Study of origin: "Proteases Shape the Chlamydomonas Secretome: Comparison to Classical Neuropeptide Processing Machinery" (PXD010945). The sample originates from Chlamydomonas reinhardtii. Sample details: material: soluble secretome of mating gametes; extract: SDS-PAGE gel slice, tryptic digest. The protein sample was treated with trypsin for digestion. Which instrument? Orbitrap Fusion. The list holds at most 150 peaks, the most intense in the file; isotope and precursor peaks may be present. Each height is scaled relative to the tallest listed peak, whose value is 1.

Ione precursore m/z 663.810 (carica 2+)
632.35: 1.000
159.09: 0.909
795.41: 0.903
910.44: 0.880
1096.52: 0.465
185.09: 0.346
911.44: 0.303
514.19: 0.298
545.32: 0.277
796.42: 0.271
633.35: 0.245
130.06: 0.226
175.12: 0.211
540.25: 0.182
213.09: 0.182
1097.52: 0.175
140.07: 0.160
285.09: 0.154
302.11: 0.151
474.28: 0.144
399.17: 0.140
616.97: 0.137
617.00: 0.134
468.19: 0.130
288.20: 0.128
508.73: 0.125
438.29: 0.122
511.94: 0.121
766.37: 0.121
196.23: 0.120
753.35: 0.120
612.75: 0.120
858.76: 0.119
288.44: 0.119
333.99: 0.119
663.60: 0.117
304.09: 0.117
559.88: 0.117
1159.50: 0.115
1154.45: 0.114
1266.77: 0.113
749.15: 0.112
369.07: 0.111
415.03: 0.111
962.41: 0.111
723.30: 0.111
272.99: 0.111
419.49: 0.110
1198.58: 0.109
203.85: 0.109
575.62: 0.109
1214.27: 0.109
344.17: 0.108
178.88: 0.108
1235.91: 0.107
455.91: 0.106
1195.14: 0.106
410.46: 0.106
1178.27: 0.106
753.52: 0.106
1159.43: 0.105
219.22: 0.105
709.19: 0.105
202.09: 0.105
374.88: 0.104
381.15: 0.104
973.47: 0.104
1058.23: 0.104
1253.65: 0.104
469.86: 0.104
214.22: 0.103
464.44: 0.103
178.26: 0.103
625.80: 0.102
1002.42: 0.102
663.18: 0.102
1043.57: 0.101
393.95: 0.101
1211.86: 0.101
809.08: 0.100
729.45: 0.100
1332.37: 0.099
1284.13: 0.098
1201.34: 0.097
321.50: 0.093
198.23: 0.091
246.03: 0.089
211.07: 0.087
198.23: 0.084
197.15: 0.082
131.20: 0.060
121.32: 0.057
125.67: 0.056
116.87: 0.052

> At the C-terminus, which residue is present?
R, arginine.

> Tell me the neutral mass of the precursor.
Subtract 1.00728 from the m/z and multiply the result by 2: 1325.605 Da.

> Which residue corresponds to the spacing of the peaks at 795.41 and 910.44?
Difference 115.03, in line with aspartate (D) (residue mass 115.03).

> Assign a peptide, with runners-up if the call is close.
ETWDYSAWIR
Match confidence: very high

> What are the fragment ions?
175.12 = y1, 288.20 = y2, 474.28 = y3, 545.32 = y4, 632.35 = y5, 795.41 = y6, 910.44 = y7, 1096.52 = y8, 540.25 = y8-NH3 2+, 213.09 = b2-H2O, 399.17 = b3-H2O, 514.19 = b4-H2O, 302.11 = int(WD), 159.09 = imm(W), 633.35 = y5 M+1, 796.42 = y6 M+1, 911.44 = y7 M+1, 1097.52 = y8 M+1

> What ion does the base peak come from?
The ion y5 gives the peak at m/z 632.35; it corresponds to the last 5 residues (SAWIR), charge 1+.

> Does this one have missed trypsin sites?
Missed sites: 0.